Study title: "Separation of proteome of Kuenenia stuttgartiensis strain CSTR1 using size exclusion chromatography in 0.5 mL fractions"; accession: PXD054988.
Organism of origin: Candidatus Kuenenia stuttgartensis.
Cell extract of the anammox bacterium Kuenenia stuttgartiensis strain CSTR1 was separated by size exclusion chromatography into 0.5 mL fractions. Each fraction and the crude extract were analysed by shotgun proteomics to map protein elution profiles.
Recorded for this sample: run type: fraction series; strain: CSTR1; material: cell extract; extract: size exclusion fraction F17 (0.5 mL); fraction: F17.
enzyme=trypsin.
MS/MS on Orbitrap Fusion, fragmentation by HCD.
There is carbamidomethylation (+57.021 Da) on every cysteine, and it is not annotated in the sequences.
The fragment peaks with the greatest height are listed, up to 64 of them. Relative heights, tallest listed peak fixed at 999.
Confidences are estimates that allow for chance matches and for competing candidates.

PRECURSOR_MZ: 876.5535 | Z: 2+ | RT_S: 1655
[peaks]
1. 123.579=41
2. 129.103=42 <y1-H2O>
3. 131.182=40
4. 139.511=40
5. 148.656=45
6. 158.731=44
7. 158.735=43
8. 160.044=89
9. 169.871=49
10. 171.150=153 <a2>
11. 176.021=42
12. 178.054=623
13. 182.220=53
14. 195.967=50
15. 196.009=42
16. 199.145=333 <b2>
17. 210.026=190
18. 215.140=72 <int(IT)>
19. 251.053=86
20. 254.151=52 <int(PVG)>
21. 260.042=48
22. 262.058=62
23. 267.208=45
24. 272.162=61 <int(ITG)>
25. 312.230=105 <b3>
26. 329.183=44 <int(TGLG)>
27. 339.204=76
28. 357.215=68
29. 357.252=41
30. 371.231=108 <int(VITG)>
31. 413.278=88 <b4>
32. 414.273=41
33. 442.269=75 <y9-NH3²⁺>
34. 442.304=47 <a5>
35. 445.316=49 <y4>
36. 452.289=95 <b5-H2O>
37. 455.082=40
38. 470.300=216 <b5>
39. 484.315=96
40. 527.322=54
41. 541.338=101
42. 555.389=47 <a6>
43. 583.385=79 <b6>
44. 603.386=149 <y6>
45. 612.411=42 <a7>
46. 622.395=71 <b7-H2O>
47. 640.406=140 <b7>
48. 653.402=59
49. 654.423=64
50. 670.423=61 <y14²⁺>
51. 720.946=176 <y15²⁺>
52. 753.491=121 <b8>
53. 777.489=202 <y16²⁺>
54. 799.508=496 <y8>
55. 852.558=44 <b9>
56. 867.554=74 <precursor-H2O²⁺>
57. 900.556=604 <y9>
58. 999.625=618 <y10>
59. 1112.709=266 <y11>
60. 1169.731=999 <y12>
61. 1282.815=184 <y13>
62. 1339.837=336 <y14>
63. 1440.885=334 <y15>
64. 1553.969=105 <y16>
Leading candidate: VVITGLGLVTPVGTGLKK - 99%
Theoretical neutral mass: 1751.0921 Da; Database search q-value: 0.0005; Source protein: 3-oxoacyl-(Acyl-carrier-protein) synthase, KASII (fabF_4, A0A2C9CK76); Measured neutral mass: 1751.092 Da; Order taken from the database: P11-V12, G13-T14, G15-K18